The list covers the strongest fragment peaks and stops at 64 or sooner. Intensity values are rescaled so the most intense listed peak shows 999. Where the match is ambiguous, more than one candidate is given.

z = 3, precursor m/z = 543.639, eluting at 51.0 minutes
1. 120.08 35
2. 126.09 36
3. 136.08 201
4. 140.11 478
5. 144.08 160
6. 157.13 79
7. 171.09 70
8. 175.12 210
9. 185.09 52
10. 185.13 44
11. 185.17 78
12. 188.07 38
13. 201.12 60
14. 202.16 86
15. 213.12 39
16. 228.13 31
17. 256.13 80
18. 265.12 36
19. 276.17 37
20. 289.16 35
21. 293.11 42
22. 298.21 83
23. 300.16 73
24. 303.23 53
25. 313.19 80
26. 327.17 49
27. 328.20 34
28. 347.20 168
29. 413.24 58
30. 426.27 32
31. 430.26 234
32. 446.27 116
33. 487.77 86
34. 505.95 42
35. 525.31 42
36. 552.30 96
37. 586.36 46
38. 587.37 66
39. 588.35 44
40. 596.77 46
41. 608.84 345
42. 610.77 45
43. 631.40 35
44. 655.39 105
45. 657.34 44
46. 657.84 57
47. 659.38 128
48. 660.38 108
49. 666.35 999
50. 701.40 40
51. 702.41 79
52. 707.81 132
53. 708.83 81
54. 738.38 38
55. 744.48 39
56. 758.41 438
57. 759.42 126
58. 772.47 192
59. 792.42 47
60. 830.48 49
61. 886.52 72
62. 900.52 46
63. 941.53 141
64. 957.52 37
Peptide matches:
* LK(prop)DLEDSTLRNIR (prob. 0.90)
PTMs: propionylation on K2 | Elemental formula: C69H121N21O24 | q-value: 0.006 | From protein: Isoform 4 of Inhibitor of nuclear factor kappa-B kinase-interacting protein (IKBIP, Q70UQ0-4) | Location: 202-214 | Residues whose order the peaks leave open: S7-I12
Ions assigned:
175.12 y1
228.13 NI internal
298.21 b2
300.16 K(prop)D internal
413.24 b3
430.26 y7^2+
487.77 y8^2+
505.95 y12^3+
552.30 y9^2+
608.84 y10^2+
657.34 y11-H2O^2+
657.84 y11-NH3^2+
666.35 y11^2+
758.41 y12^2+
957.52 y8-NH3

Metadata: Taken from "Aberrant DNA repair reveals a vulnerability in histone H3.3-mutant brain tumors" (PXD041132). Sample source (organism): Homo sapiens. The sample: strain: U2OS; material: cells (histone gel bands from total extract). Protein digestion was performed with trypsin. Setup: Q Exactive HF, HCD.